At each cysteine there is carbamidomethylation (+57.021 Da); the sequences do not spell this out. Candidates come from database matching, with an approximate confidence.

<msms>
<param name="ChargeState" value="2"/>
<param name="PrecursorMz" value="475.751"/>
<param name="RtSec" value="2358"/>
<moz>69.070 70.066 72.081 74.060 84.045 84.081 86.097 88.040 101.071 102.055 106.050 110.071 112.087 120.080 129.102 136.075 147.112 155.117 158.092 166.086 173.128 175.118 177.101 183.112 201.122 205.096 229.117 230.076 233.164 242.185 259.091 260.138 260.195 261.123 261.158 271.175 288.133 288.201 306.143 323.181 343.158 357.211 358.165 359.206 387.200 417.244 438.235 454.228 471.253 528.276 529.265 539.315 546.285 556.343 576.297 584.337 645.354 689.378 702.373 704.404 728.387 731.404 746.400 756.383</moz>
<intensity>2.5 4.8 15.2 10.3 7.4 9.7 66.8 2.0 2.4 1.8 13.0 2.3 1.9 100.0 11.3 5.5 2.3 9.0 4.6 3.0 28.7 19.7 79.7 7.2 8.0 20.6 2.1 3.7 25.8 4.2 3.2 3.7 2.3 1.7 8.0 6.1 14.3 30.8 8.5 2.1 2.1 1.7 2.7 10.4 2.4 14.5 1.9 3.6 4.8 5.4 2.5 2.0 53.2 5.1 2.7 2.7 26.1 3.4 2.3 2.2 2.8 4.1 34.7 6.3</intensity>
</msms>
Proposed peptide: GFTVEELR (confidence 0.99)
Calculated mass: 949.4869 Da; Observed mass: 949.487 Da; Order taken from the database: G1-F2
Peak identities: 72.081 (V immonium); 74.060 (T immonium); 84.045 (E-H2O immonium); 86.097 (L/I immonium); 102.055 (E immonium); 112.087 (R-NH3 immonium); 120.080 (F immonium); 158.092 (y1-NH3); 173.128 (int(TV-CO)); 175.118 (y1); 177.101 (a2); 183.112 (int(TV-H2O)); 201.122 (int(TV)); 205.096 (b2); 229.117 (int(VE)); 259.091 (int(EE)); 271.175 (y2-NH3); 288.133 (b3-H2O); 288.201 (y2); 306.143 (b3); 323.181 (y5++); 387.200 (b4-H2O); 417.244 (y3); 438.235 (y7-H2O++); 528.276 (y4-H2O); 546.285 (y4); 645.354 (y5); 728.387 (y6-H2O); 746.400 (y6)

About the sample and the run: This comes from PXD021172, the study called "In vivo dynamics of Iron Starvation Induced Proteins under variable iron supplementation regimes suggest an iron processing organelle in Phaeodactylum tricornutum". The specimen is from Phaeodactylum tricornutum. The sample: material: cells. Digestion was done with trypsin. Spectrometer: Q Exactive Plus.